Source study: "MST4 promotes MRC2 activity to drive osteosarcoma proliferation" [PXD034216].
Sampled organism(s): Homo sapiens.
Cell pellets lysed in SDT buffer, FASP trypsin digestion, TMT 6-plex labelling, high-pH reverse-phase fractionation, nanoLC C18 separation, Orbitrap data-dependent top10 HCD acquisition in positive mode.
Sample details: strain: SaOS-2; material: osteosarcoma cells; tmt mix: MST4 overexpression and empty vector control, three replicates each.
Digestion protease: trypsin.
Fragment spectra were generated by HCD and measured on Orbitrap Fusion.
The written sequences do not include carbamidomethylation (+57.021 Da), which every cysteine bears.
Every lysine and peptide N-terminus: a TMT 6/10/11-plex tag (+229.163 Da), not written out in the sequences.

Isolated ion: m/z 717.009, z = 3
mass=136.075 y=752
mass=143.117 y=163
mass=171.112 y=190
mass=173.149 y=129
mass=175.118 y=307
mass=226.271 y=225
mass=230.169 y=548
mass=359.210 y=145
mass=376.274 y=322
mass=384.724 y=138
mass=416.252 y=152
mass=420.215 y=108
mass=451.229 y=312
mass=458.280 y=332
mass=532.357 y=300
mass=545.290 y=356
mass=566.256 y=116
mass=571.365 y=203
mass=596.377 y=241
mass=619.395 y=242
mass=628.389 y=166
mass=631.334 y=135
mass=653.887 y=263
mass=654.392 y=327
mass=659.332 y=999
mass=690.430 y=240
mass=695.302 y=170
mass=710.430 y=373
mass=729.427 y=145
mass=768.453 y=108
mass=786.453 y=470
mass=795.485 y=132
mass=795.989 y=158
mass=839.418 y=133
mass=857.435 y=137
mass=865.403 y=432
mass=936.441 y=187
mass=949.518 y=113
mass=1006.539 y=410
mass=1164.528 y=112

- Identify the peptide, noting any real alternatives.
  WENPTQNNAGLEDFER (secure)

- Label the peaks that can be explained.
  175.12 [y1]; 451.23 [y3]; 566.26 [y4]; 695.30 [y5]; 865.40 [y7]; 936.44 [y8]; 1164.53 [y10]; 416.25 [b1]; 545.29 [b2]; 659.33 [b3]; 857.44 [b5]; 839.42 [b5-18]; 631.33 [a3]; 230.17 [cleaved tag]

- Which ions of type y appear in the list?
  y1, y3, y4, y5, y7, y8 and y10.

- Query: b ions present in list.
  b1, b2, b3 and b5.

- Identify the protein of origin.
  cAMP-dependent protein kinase catalytic subunit beta (PRKACB, P22694), residues 31 to 46.